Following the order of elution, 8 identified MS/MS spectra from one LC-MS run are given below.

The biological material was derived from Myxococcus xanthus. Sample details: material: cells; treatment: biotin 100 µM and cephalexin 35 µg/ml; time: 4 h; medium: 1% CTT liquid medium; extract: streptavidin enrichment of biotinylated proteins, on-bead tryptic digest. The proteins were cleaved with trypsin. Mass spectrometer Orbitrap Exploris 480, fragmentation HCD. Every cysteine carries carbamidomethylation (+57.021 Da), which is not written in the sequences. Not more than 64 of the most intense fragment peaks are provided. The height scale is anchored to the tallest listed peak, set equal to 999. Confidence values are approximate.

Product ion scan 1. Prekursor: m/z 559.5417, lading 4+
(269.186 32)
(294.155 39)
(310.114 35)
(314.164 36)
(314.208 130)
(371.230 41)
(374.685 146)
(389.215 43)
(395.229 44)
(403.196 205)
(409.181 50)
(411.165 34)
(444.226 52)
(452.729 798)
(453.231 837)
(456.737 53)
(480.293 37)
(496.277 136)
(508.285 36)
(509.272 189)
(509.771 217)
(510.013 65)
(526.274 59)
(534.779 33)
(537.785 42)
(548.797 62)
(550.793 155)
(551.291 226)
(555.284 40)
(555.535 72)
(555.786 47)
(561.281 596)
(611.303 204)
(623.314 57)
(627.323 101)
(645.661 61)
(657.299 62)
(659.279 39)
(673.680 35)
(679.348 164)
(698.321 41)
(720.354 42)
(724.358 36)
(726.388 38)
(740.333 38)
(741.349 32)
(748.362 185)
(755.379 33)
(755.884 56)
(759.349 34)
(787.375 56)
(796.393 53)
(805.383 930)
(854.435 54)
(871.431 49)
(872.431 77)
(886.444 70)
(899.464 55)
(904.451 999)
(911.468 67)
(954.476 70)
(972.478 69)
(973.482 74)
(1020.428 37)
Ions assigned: 627.323 y(5) | 555.535 parent-NH3^4 isotope | 972.478 b(19)-NH3^2 | 911.468 y(9) | 526.274 y(4) | 755.884 b(15)^2 isotope | 854.435 y(8) | 796.393 b(7) | 555.786 parent-NH3^4 2nd isotope | 389.215 y(3) | 555.284 parent-NH3^4 | 726.388 y(6) | 314.164 y(5)^2 | 755.379 b(15)^2
Rank 1: TVTHEEVSKEALGGAVTHNQK
Chance of being right: 0.90
Formula: C94H155N29O34 | Intensity explained: 9% | Bond coverage: 7 of 20

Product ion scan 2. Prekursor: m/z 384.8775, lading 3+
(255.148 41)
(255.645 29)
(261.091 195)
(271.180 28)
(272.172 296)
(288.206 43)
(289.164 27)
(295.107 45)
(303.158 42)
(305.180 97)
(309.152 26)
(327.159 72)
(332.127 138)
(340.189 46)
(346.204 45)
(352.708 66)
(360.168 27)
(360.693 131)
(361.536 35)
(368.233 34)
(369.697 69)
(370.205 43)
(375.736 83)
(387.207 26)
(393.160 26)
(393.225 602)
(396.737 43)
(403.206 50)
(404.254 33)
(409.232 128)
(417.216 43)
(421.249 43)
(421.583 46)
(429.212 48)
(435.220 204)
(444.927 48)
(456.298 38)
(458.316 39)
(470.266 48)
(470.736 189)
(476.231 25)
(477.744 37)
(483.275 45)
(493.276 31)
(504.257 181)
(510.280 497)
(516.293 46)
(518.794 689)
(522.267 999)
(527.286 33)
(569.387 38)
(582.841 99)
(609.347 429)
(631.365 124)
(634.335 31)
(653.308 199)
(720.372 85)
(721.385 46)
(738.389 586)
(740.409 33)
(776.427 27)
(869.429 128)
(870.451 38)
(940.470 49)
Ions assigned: 738.389 y(6) | 510.280 y(4) | 609.347 y(5) | 272.172 y(2) | 435.220 y(7)^2 | 470.736 y(8)^2 | 332.127 internal AME | 360.693 y(6)-H2O^2 | 409.232 y(3) | 869.429 y(7) | 305.180 y(5)^2 | 720.372 y(6)-H2O | 369.697 y(6)^2 | 940.470 y(8) | 255.148 y(2)-NH3 | 527.286 y(9)^2 | 255.645 y(4)^2
Rank 1: VIAMEVTHPR
Chance of being right: 0.99
Formula: C50H85N15O14S | Intensity explained: 40% | Bond coverage: 8 of 9

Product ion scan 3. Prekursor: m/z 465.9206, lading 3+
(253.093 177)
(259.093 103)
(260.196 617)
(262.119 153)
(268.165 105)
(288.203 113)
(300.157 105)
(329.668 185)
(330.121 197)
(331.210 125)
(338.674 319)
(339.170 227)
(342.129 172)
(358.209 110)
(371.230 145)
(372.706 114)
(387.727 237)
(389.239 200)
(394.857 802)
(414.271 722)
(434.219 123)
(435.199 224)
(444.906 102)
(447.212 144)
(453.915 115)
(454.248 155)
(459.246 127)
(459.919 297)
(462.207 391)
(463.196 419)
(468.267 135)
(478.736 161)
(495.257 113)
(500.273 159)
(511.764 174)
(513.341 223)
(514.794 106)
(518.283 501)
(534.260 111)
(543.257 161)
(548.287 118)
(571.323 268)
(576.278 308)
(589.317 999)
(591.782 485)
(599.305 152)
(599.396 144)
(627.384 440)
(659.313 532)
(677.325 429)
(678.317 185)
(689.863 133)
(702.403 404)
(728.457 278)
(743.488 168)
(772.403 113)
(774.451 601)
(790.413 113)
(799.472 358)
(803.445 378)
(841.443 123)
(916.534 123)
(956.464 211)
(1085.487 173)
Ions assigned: 589.317 y(5) | 260.196 y(2) | 518.283 y(4) | 677.325 b(6)-NH3 | 463.196 b(4)-NH3 | 702.403 y(6) | 462.207 b(4)-H2O | 803.445 y(7) | 338.674 b(6)-H2O^2 | 576.278 b(5)-NH3 | 459.919 parent-H2O^3 | 339.170 b(6)-NH3^2 | 389.239 y(3) | 500.273 y(4)-H2O | 371.230 y(3)-H2O | 916.534 y(8) | 495.257 b(9)-H2O^2 | 790.413 b(7)-NH3
Rank 1: QVDHLTLAEELK
Chance of being right: 0.99
Formula: C61H102N16O21 | Intensity explained: 38% | Bond coverage: 7 of 11
Probable second peptide in the scan: SAFNVPGIK, charge 2, m/z 466.76; its peaks: 414.271 y(4) | 513.341 y(5) | 627.384 y(6) | 774.451 y(7)

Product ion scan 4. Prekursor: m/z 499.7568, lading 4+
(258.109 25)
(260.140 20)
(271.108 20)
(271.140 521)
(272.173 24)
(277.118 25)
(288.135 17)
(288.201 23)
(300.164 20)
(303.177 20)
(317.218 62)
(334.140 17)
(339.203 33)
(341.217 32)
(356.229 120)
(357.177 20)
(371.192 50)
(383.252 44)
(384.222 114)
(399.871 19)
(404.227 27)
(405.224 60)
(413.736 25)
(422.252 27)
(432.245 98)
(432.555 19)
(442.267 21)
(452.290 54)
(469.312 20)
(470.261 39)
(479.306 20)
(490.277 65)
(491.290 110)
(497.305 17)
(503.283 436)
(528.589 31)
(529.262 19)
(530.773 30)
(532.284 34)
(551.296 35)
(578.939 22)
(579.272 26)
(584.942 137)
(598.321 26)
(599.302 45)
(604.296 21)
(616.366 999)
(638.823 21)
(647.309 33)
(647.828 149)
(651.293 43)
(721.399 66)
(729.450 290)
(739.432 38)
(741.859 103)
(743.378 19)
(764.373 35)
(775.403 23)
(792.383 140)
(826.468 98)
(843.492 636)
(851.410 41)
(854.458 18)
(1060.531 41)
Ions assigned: 647.828 y(11)^2 | 792.383 y(14)^2 | 741.859 y(13)^2 | 599.302 y(10)^2 | 1060.531 y(9) | 532.284 y(4) | 647.309 y(5) | 528.589 y(14)^3 | 530.773 y(9)^2 | 404.227 y(3) | 775.403 y(6) | 638.823 y(11)-H2O^2 | 303.177 y(2) | 399.871 y(10)^3
Rank 1: ILWTGMPHGLDKDQTQR
Chance of being right: 0.90
Formula: C87H138N26O26S | Intensity explained: 13% | Bond coverage: 10 of 16
Probable second peptide in the scan: GVNILADAVK, charge 2, m/z 500.30; its peaks: 271.140 b(3) | 317.218 y(3) | 384.222 b(4) | 432.245 y(4) | 497.305 b(5) | 503.283 y(5) | 616.366 y(6) | 729.450 y(7) | 843.492 y(8)

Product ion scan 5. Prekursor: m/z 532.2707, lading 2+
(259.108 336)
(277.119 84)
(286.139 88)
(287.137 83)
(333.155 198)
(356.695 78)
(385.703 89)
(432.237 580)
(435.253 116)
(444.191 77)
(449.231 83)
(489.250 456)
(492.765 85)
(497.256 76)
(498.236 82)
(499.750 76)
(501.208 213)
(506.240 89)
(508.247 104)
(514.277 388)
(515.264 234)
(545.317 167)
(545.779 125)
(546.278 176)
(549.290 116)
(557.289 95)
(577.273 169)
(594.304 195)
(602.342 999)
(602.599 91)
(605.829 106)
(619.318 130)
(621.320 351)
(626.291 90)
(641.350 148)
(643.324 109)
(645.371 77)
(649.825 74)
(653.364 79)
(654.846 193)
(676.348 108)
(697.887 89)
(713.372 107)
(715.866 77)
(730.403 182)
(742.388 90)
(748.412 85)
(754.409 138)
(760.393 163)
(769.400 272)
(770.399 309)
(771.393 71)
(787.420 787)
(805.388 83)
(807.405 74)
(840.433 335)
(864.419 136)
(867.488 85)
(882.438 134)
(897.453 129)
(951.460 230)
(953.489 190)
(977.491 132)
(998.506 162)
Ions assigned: 602.342 y(5) | 787.420 y(7) | 432.237 y(3) | 259.108 b(2)-H2O | 770.399 y(7)-NH3 | 501.208 b(5)-H2O | 333.155 internal FGQ | 730.403 y(6) | 545.317 y(4) | 713.372 y(6)-NH3 | 385.703 y(7)-NH3^2 | 277.119 b(2) | 444.191 b(4)-H2O
Rank 1: EFGQGLWAR
Chance of being right: 0.99
Formula: C49H70N14O13 | Intensity explained: 37% | Bond coverage: 5 of 8
Probable second peptide in the scan: VTLALVTHDAGGLTAR, charge 3, m/z 532.30; its peaks: 645.371 y(7) | 760.393 y(8) | 897.453 y(9) | 998.506 y(10)

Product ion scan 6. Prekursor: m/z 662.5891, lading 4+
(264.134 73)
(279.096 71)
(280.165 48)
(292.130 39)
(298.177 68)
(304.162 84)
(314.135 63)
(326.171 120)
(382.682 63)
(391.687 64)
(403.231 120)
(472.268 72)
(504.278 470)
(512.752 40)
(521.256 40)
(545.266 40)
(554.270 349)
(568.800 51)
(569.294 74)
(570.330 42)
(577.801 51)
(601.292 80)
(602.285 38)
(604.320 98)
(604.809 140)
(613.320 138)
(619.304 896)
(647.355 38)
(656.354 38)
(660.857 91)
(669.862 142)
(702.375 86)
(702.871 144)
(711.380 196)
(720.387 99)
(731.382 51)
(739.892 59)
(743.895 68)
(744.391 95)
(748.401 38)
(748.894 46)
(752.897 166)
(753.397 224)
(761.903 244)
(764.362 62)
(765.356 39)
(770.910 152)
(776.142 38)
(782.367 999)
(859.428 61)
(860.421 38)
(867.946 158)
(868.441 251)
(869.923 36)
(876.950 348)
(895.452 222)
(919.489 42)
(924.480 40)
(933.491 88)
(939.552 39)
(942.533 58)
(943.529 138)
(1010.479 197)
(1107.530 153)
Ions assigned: 782.367 y(6) | 619.304 y(5) | 504.278 y(4) | 554.270 y(9)^2 | 876.950 b(16)^2 | 868.441 b(16)-NH3^2 | 761.903 b(14)-H2O^2 | 895.452 y(7) | 1010.479 y(8) | 711.380 b(13)-H2O^2 | 867.946 b(16)-H2O^2 | 1107.530 y(9) | 770.910 b(14)^2 | 669.862 b(12)^2 | 604.809 b(11)-NH3^2 | 613.320 b(11)^2 | 403.231 y(3) | 326.171 internal PDI | 720.387 b(13)^2 | 604.320 b(11)-H2O^2 | 660.857 b(12)-H2O^2 | 933.491 b(17)^2 | 304.162 y(2) | 601.292 y(5)-H2O | 264.134 a(2) | 279.096 internal YD | 391.687 y(6)^2 | 382.682 y(6)-H2O^2 | 314.135 internal TPD | 764.362 y(6)-H2O | 577.801 b(10)^2 | 568.800 b(10)-H2O^2 | 545.266 y(9)-H2O^2 | 521.256 b(9)^2 | 924.480 b(17)-H2O^2 | 292.130 b(2)
Rank 1: QYKGEGIQHLALTTPDIYDTVER
Chance of being right: 0.99
Formula: C117H183N31O39 | Intensity explained: 77% | Bond coverage: 14 of 22

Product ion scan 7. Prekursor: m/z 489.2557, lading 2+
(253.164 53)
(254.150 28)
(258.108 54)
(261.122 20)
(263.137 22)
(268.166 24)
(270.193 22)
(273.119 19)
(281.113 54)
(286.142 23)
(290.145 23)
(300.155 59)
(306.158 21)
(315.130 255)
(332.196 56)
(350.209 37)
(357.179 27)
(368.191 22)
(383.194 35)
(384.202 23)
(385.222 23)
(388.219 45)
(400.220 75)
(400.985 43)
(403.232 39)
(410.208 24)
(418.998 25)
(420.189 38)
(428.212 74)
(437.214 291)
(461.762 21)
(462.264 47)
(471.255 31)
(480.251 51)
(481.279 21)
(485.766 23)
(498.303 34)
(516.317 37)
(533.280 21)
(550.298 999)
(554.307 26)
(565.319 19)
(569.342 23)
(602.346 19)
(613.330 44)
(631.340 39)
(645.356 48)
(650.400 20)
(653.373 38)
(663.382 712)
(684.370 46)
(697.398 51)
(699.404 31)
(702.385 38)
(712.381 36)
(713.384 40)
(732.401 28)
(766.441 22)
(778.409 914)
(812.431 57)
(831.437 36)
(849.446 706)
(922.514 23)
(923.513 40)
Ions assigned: 550.298 y(4) | 663.382 y(5) | 437.214 y(3) | 315.130 b(3) | 400.220 a(4) | 428.212 b(4) | 332.196 y(5)^2 | 480.251 parent-H2O^2 | 420.189 y(3)-NH3 | 831.437 y(7)-NH3 | 290.145 y(2) | 273.119 y(2)-NH3
Rank 1: ENAILFDR
Chance of being right: 0.90
Formula: C43H68N12O14 | Intensity explained: 45% | Bond coverage: 4 of 7

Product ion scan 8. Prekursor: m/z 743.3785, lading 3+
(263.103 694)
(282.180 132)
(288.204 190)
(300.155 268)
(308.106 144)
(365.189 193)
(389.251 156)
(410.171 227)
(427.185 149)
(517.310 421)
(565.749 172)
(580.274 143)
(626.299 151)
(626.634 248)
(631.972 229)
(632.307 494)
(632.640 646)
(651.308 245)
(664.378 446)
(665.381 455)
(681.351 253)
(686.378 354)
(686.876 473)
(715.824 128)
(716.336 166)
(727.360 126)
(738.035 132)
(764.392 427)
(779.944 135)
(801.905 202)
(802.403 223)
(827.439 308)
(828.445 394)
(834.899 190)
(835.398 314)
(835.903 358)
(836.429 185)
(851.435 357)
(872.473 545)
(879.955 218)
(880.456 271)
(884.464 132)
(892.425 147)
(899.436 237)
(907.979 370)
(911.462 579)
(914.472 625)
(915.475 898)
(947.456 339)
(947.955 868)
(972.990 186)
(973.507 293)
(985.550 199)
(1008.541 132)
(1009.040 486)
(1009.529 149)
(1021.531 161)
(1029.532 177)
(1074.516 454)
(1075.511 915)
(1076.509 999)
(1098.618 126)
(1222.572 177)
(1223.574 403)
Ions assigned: 872.473 y(8) | 686.876 y(12)^2 | 827.439 y(15)-H2O^2 | 880.456 y(16)^2 isotope | 681.351 y(18)^3 | 879.955 y(16)^2 | 985.550 y(9) | 972.990 y(17)^2 | 836.429 y(15)^2 | 565.749 b(9)^2 | 1021.531 y(18)^2 | 1098.618 y(10) | 727.360 b(12)^2
Rank 1: WPWSNNAHHIIPVDDVLSK
Chance of being right: 0.90
Formula: C103H150N28O28 | Intensity explained: 16% | Bond coverage: 9 of 18
Probable second peptide in the scan: DFFCSYFGATLR, charge 2, m/z 742.34; its peaks: 263.103 b(2) | 389.251 y(3) | 410.171 b(3) | 664.378 y(6) | 914.472 y(8)